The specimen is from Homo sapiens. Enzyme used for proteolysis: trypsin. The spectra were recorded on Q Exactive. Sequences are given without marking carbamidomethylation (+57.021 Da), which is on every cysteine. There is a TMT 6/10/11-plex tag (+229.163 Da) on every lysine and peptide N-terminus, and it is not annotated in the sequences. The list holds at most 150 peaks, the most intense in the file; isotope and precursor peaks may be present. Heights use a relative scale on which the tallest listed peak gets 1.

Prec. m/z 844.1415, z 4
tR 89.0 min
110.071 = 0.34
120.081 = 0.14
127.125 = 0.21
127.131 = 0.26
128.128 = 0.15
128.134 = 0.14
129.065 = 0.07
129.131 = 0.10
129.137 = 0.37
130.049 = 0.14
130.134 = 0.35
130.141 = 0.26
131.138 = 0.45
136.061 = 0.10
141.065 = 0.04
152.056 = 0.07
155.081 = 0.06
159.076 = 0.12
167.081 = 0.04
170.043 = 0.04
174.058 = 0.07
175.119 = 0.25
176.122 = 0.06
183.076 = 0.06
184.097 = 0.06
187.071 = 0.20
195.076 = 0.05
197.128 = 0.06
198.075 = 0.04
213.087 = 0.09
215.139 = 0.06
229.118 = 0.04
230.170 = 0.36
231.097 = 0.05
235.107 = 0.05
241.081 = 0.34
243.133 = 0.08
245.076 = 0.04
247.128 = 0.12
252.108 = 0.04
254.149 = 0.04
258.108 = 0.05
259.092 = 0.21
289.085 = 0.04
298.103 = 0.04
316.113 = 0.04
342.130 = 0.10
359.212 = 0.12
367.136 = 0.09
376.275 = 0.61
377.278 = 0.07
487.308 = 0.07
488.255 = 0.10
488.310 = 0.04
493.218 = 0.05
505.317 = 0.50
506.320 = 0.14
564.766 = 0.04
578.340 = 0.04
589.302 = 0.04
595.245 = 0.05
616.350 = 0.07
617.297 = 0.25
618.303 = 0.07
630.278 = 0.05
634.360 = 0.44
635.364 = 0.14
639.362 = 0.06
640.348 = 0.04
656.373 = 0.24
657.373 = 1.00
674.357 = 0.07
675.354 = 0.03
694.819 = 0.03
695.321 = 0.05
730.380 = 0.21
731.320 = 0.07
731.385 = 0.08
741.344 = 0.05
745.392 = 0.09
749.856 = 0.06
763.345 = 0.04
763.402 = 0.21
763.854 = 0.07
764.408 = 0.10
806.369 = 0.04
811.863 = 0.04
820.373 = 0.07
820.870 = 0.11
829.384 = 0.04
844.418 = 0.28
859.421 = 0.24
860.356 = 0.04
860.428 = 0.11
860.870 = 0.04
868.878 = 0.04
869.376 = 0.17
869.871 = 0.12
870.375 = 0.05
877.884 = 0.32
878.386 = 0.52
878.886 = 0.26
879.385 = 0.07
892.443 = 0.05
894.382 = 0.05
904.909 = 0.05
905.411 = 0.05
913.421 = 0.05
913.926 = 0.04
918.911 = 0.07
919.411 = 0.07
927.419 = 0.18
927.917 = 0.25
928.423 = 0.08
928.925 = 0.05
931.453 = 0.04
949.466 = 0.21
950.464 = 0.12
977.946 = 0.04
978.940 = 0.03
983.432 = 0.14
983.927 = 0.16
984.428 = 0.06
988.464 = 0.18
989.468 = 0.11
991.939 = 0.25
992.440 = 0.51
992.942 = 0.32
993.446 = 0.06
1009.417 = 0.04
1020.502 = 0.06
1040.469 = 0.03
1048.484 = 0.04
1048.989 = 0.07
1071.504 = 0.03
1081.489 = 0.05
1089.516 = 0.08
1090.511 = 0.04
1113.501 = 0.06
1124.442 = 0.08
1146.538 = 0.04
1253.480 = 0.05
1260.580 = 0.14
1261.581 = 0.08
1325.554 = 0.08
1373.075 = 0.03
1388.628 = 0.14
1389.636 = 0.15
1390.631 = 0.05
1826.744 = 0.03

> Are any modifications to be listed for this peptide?
Negative.

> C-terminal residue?
Lysine (K).

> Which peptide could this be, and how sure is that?
EEELEETGNQHNDVEIEEAGEEEEK
Probability: 99%

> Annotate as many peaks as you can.
110.071 is immonium H; 127.125 is reporter ion; 127.131 is reporter ion; 128.128 is reporter ion; 128.134 is reporter ion; 129.065 is internal-AG; 129.131 is reporter ion; 129.137 is reporter ion; 130.134 is reporter ion; 130.141 is reporter ion; 131.138 is reporter ion; 141.065 is internal-TG-H2O; 159.076 is internal-TG; 187.071 is internal-GE; 213.087 is internal-ET-H2O; 215.139 is internal-EL-CO; 229.118 is internal-VE; 230.170 is whole tag; 231.097 is internal-ET; 241.081 is internal-EE-H2O; 243.133 is internal-EL; 252.108 is internal-HN; 258.108 is internal-EAG; 259.092 is internal-EE; 298.103 is internal-GEE-H2O; 316.113 is internal-GEE; 359.212 is b1; 367.136 is internal-HND; 376.275 is y1; 377.278 is y1 isotope; 487.308 is y2-H2O; 488.255 is b2; 488.310 is y2-H2O isotope; 505.317 is y2; 506.320 is y2 isotope; 589.302 is a3; 616.350 is y3-H2O; 617.297 is b3; 618.303 is b3 isotope; 634.360 is y3; 635.364 is y3 isotope; 730.380 is b4; 731.385 is b4 isotope; 745.392 is y4-H2O; 763.345 is b11++; 763.402 is y4; 764.408 is y4 isotope; 811.863 is b12-NH3++; 820.373 is b12++; 820.870 is b12++ isotope; 859.421 is b5; 860.428 is b5 isotope; 868.878 is b13-H2O++; 869.376 is b13-NH3++; 869.871 is b13-NH3++ isotope; 870.375 is b13-NH3++ 2nd isotope; 877.884 is b13++; 878.386 is b13++ isotope; 878.886 is b13++ 2nd isotope; 879.385 is b13++ 3rd isotope; 892.443 is y5; 918.911 is b14-NH3++; 919.411 is b14-NH3++ isotope; 927.419 is b14++; 927.917 is b14++ isotope; 928.423 is b14++ 2nd isotope; 928.925 is b14++ 3rd isotope; 931.453 is y6-H2O; 949.466 is y6; 950.464 is y6 isotope; 983.432 is b15-NH3++; 983.927 is b15-NH3++ isotope; 984.428 is b15-NH3++ 2nd isotope; 988.464 is b6; 989.468 is b6 isotope; 991.939 is b15++; 992.440 is b15++ isotope; 992.942 is b15++ 2nd isotope; 993.446 is b15++ 3rd isotope; 1020.502 is y7; 1048.484 is b16++; 1048.989 is b16++ isotope; 1071.504 is b7-H2O; 1089.516 is b7; 1090.511 is b7 isotope; 1146.538 is b8; 1260.580 is b9; 1261.581 is b9 isotope; 1388.628 is b10; 1389.636 is b10 isotope; 1390.631 is b10 2nd isotope

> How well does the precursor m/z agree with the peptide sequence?
The error is 0.0 ppm relative to the theoretical m/z of 844.1415.

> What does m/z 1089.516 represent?
Ion: b7. m/z: 1089.516. Corresponds to the first 7 residues (EEELEET), charge 1+.

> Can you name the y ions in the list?
y1, y2, y3, y4, y5, y6 and y7.